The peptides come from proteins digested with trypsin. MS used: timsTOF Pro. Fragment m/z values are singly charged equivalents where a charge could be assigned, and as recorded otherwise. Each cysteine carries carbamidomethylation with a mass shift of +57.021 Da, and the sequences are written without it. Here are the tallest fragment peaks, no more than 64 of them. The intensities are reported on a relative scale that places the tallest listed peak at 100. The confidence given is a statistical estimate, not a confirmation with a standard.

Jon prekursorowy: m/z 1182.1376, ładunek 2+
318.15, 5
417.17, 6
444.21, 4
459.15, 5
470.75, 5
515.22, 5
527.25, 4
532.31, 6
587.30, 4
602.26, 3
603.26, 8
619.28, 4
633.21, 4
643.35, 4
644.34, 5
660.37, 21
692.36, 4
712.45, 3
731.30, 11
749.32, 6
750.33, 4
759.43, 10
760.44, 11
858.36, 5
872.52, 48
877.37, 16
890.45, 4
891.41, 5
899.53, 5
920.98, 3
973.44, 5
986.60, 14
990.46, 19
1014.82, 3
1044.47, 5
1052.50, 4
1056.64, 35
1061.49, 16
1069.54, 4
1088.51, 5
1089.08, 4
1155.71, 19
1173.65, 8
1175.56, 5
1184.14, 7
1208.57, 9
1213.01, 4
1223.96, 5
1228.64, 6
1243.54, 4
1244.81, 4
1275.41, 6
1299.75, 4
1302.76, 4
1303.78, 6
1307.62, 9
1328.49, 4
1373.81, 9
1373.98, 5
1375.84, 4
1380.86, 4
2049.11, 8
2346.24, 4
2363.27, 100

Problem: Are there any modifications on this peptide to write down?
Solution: No modification to report.

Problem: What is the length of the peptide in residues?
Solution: Residues: 22.

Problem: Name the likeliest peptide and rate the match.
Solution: VSQMSSEQLAFVALLVQGNTLK [high]

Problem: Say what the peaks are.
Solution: 515.22 is b5-H2O, 532.31 is y5, 602.26 is b6-H2O, 643.35 is y6-NH3, 660.37 is y6, 731.30 is b7-H2O, 749.32 is b7, 759.43 is y7, 872.52 is y8, 877.37 is b8, 973.44 is b9-NH3, 990.46 is b9, 1044.47 is b10-NH3, 1056.64 is y10, 1061.49 is b10, 1089.08 is y20(2+), 1155.71 is y11, 1173.65 is p-NH3(2+), 1208.57 is b11, 1302.76 is y12, 1307.62 is b12, 1373.81 is y13, 2049.11 is y19, 2363.27 is p

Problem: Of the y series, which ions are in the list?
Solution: y5, y6, y7, y8, y10, y11, y12, y13, y19 and y20.